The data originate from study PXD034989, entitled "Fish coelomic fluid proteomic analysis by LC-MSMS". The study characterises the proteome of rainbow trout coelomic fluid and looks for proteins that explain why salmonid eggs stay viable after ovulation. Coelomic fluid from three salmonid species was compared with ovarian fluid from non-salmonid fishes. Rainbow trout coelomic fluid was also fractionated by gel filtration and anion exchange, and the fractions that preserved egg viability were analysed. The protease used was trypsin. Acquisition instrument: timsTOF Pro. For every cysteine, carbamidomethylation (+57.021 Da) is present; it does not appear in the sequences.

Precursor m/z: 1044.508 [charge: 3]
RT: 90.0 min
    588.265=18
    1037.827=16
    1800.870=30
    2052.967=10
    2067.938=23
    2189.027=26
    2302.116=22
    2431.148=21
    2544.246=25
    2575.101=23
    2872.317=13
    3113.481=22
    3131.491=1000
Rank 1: [Gln->pyro-Glu]-QTFDILELHNHPGFSAYNYDNDIALIK [90%]
Calculated mass: 3130.5036 Da; Explained intensity: 96%; Protein match: trypsin (cfd, A0A8D0A004); Residues the ladder does not order: Q1-I5, H9-H11, P12-N18, Y19-D22, I23-L25, I26-K27
Labelled peaks:
- prec, 3131.491
- y16, 1800.870
- y19, 2189.027
- y22, 2544.246
- b22, 2575.101
- b18, 2067.938
- y20, 2302.116
- y21, 2431.148
- b5, 588.265
- b25, 2872.317